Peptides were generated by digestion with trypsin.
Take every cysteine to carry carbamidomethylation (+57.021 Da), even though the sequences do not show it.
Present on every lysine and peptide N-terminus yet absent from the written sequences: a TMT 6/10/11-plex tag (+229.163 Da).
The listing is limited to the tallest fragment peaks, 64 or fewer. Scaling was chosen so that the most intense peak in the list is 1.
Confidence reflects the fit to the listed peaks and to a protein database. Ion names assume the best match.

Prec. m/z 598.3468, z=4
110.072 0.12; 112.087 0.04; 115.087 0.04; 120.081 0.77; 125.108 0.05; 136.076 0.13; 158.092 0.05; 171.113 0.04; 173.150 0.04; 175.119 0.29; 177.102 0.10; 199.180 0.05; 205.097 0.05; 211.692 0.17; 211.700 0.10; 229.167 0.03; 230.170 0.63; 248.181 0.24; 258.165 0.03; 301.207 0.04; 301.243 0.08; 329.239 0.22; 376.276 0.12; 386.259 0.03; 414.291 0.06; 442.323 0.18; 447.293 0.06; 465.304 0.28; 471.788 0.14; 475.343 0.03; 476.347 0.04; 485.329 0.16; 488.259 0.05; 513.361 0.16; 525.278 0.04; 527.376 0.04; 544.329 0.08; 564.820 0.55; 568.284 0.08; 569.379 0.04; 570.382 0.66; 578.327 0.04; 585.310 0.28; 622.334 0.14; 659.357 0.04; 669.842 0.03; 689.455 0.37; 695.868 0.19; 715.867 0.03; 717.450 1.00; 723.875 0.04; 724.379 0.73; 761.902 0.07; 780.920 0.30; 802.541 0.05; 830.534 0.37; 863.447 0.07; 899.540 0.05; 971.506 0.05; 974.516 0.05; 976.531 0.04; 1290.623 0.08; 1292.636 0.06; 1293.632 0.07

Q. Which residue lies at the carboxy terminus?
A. Arginine [R].

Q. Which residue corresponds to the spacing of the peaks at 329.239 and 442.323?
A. The match is leucine or isoleucine (L/I): gap 113.084, residue mass 113.084.

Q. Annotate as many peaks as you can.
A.
- imm R-NH3, 112.09
- imm F, 120.08
- y1-NH3, 158.09
- int. IG, 171.11
- y1, 175.12
- int. GF-CO, 177.10
- int. GF, 205.10
- cleaved tag, 230.17
- a1, 301.24
- b1, 329.24
- b2, 442.32
- y7^2, 471.79
- y5, 488.26
- b3, 513.36
- int. GEK, 544.33
- y9^2, 564.82
- y6-NH3, 568.28
- b4, 570.38
- y6, 585.31
- y10^2, 622.33
- int. DGEK, 659.36
- a5, 689.46
- y11^2, 695.87
- y12-NH3^2, 715.87
- b5, 717.45
- y12^2, 724.38
- y13^2, 780.92
- a6, 802.54
- b6, 830.53

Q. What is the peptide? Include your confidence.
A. VIAGFIIGFDGEKPGAGQR [99%]

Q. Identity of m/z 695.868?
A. The peak at m/z 695.868 is y11^2: the last 11 residues (FDGEKPGAGQR), charge 2+.

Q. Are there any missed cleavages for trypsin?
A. No missed cleavages.

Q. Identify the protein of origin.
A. Elongator protein 3/MiaB/NifB (Synpcc7942_1621, Q31MR8), residues 318 to 336.